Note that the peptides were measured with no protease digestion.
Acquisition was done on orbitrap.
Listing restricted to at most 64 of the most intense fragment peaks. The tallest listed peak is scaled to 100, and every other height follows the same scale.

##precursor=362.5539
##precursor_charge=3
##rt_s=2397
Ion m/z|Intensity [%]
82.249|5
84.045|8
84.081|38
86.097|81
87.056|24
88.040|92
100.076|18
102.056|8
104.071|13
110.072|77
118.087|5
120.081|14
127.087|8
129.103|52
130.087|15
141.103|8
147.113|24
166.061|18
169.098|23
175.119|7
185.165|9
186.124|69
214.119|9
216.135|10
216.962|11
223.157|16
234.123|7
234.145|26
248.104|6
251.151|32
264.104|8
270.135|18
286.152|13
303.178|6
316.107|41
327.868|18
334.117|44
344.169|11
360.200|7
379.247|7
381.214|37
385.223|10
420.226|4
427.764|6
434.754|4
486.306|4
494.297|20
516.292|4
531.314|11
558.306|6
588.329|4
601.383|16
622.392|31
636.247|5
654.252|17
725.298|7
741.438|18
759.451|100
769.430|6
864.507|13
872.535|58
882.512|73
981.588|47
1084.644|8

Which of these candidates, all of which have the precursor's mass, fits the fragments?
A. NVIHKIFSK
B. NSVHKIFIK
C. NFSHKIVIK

Answer A: NVIHKIFSK.

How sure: 99%
Labelled peaks:
m/z 84.081: K-17 immonium
m/z 86.097: L/I immonium
m/z 87.056: a1
m/z 110.072: H immonium
m/z 120.081: F immonium
m/z 129.103: y1-18
m/z 130.087: y1-17
m/z 147.113: y1
m/z 186.124: a2
m/z 214.119: b2
m/z 216.135: y2-18
m/z 223.157: internal IH-28
m/z 234.145: y2
m/z 251.151: internal IH
m/z 379.247: internal IHK
m/z 381.214: y3
m/z 427.764: y7-18^2
m/z 486.306: y8^2
m/z 494.297: y4
m/z 622.392: y5
m/z 741.438: y6-18
m/z 759.451: y6
m/z 872.535: y7